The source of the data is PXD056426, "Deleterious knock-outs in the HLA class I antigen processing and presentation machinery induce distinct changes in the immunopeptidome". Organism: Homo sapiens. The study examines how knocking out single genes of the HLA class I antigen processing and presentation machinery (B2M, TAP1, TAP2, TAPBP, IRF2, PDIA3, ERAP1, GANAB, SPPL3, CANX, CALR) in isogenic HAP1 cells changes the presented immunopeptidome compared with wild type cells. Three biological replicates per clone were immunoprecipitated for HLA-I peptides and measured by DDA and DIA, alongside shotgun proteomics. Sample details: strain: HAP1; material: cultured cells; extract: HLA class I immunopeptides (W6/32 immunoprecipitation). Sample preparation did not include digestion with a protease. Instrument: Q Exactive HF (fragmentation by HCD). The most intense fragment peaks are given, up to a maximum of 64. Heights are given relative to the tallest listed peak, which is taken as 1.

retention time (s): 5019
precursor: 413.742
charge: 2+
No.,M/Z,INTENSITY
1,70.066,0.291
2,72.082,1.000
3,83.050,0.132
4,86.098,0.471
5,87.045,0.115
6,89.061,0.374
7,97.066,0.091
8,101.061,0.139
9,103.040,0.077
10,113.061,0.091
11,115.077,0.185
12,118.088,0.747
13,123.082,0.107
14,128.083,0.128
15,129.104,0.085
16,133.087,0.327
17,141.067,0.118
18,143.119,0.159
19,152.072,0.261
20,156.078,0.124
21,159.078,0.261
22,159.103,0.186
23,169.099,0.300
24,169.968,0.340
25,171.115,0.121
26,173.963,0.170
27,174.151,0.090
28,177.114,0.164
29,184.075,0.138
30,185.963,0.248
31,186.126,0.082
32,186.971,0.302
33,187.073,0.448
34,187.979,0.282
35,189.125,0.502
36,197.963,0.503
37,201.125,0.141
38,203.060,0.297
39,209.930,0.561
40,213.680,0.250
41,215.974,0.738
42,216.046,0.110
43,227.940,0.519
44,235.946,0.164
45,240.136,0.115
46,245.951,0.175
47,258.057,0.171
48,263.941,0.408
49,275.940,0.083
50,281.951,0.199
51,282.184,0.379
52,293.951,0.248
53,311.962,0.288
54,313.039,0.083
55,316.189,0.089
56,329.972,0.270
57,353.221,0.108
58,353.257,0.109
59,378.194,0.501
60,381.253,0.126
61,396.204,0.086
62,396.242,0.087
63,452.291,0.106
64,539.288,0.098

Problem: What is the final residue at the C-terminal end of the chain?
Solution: V (valine).

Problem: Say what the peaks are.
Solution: 118.088 -> y1 +V | 189.125 -> y2 +A | 187.073 -> b2 +GE | 539.288 -> b6 | 171.115 -> y2-H2O | 159.078 -> a2 | 240.136 -> internal APA | 282.184 -> internal PAL | 353.221 -> internal APAL | 381.253 -> internal PALV | 452.291 -> internal PALVA | 70.066 -> P immonium | 72.082 -> V immonium | 86.098 -> L/I immonium

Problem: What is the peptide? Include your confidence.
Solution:
1. GEAPALVAV (0.98)

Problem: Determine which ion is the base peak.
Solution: The ion at m/z 72.082 is V immonium, corresponding to the immonium ion of valine.

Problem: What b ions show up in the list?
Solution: b2 and b6.

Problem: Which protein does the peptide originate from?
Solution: Ectopic P granules protein 5 homolog (EPG5, Q9HCE0), residues 225 to 233.

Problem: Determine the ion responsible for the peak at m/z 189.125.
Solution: m/z: 189.125 | Ion: y2 | Description: the last 2 residues (AV), charge 1+